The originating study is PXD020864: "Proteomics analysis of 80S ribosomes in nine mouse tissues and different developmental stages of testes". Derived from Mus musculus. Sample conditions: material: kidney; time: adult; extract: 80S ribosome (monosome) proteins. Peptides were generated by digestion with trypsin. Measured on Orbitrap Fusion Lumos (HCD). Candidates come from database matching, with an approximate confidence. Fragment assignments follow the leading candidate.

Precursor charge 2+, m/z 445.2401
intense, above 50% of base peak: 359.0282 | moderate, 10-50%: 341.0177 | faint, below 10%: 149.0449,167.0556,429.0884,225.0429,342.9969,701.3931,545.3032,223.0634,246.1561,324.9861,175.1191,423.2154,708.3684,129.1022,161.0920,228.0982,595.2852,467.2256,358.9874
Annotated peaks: {"y1 +R": 175.1191, "y2 +A": 246.1561, "y5 +ALD": 545.3032, "y7 +GV": 701.3931, "b3-H2O": 228.0982, "a2": 161.0920}
Peptide call: STGVALDAR
Est. probability: 90%
Modifications: none | Elemental formula: C36H64N12O14 | Monoisotopic mass: 888.4665 Da | Cleavages seen: 4 of 8 | Source protein: Golgi-specific brefeldin A-resistance guanine nucleotide exchange factor 1 (Gbf1, Q6DFZ1) | Location: 634-642 | Neutral mass: 888.466 Da | Residues whose order the peaks leave open: S1-T2, G3-V4, A5-D7